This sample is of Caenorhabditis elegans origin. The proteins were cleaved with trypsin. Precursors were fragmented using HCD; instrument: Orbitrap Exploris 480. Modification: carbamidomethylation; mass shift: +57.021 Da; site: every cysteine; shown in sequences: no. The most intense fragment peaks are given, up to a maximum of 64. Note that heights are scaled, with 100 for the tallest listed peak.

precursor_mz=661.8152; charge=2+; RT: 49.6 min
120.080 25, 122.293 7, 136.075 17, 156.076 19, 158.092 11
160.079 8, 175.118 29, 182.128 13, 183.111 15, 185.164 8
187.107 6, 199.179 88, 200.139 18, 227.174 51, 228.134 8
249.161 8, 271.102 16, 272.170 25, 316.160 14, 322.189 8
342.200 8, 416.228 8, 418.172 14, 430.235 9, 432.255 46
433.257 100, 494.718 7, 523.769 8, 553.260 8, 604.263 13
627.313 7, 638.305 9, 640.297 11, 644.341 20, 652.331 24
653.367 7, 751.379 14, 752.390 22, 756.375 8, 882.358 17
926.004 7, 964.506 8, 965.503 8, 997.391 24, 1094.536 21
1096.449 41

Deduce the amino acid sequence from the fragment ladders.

In neutral form, the 2+ precursor at m/z 661.8152 has a mass of 1321.616 Da.

From a start of water plus a proton (19.018), the y ions read from the C-terminal end:
y1 156.076: +137.058 = H
y2 271.102: +115.026 = D
y3 418.172: +147.070 = F
y ion 604.263: +186.091 = possibly W, or S + V
y ion 882.358: +278.095 = possibly D + Y, or F + M, or M + M(+15.99)
y ion 997.391: +115.033 = D
y ion 1096.449: +99.058 = V
Whole peptide (MH+) minus the last y ion: 226.17 = tentatively L/I + L/I

Sequence with mass gaps: <226.17>VD<278.095><186.091>FDH.

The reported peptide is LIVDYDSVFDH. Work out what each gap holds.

226.17 Da is LI, whose residues add up to 226.168.
278.095 Da is YD, whose residues add up to 278.090.
186.091 Da is SV, whose residues add up to 186.100.
Its calculated mass is 1321.619 Da, and the precursor gives 1321.616.

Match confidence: 99%
Ion assignments:
y1 156.076
y2 271.102
y3 418.172
y5 604.263
y7 882.358
y8 997.391
y9 1096.449
b2 227.174
a2 199.179
imm(F) 120.080
imm(Y) 136.075